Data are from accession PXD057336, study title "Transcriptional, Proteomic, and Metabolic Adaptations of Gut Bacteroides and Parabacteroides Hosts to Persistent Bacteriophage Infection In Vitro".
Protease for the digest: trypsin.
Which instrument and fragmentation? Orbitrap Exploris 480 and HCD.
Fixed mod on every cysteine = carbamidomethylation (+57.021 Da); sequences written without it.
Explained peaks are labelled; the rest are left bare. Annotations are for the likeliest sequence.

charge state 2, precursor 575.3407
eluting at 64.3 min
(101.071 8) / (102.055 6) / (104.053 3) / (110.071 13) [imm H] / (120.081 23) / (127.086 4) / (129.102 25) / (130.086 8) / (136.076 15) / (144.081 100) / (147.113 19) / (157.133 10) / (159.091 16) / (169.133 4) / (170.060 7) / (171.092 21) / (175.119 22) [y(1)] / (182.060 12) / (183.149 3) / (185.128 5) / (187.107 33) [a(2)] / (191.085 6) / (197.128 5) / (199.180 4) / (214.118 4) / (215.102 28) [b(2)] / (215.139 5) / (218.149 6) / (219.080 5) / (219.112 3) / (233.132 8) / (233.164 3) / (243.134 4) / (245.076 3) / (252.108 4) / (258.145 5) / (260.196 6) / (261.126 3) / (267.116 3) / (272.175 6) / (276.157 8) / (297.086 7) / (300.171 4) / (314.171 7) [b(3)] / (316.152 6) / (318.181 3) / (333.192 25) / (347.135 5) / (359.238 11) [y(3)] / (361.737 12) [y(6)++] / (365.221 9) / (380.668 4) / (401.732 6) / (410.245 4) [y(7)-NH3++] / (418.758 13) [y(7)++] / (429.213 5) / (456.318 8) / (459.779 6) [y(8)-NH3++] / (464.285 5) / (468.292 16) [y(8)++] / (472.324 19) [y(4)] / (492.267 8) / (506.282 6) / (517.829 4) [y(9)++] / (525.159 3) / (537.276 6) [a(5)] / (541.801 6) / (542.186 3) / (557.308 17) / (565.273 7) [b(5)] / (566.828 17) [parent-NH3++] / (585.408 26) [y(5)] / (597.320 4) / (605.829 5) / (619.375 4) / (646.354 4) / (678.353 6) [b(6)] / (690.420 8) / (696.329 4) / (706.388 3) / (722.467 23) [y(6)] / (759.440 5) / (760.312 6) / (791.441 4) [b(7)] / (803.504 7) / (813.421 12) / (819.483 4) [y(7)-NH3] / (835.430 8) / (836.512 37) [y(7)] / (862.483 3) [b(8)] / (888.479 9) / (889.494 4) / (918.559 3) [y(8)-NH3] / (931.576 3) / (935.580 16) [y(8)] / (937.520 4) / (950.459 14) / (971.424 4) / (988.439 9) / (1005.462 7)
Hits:
1. DVVNHLIAIR (prob. 99%)
Mods: none
Error: +0.2 ppm
Share of listed intensity explained: 35%
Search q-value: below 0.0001
Precursor neutral mass: 1148.667 Da
Probable second peptide in the scan: M[+15.9949]AQIAYPVIK (2+), giving y(1) 147.113, b(2) 219.080, y(2) 260.196, b(3) 347.135, y(4) 456.318, y(6) 690.420, y(7) 803.504